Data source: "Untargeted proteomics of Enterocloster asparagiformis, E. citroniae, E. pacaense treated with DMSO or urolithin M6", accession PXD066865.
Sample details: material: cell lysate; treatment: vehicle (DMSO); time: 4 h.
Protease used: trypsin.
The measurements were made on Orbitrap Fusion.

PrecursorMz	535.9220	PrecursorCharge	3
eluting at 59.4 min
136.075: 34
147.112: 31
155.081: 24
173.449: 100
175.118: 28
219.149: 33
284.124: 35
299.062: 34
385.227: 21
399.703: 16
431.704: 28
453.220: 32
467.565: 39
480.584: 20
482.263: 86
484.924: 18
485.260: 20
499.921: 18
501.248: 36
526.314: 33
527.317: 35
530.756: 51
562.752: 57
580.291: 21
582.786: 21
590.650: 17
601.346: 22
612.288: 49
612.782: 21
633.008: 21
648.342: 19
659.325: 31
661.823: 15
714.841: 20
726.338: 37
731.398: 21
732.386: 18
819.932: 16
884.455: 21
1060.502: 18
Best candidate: GPEVVFDSGEDGNRK - 90%
Mods: none
Chemical formula: C67H104N20O26
Monoisotopic mass: 1604.7431 Da
Intensity explained: 30%
Taxon: Enterocloster citroniae
Peak annotations:
136.075: 34 <n/a>
147.112: 31 <y1>
155.081: 24 <b2>
173.449: 100 <n/a>
175.118: 28 <n/a>
219.149: 33 <n/a>
284.124: 35 <b3>
299.062: 34 <n/a>
385.227: 21 <n/a>
399.703: 16 <n/a>
431.704: 28 <y8 2+>
453.220: 32 <n/a>
467.565: 39 <n/a>
480.584: 20 <n/a>
482.263: 86 <b5>
484.924: 18 <n/a>
485.260: 20 <n/a>
499.921: 18 <n/a>
501.248: 36 <n/a>
526.314: 33 <n/a>
527.317: 35 <n/a>
530.756: 51 <n/a>
562.752: 57 <y10 2+>
580.291: 21 <n/a>
582.786: 21 <n/a>
590.650: 17 <n/a>
601.346: 22 <n/a>
612.288: 49 <y11 2+>
612.782: 21 <n/a>
633.008: 21 <n/a>
648.342: 19 <n/a>
659.325: 31 <n/a>
661.823: 15 <y12 2+>
714.841: 20 <n/a>
726.338: 37 <y13 2+>
731.398: 21 <n/a>
732.386: 18 <n/a>
819.932: 16 <n/a>
884.455: 21 <n/a>
1060.502: 18 <n/a>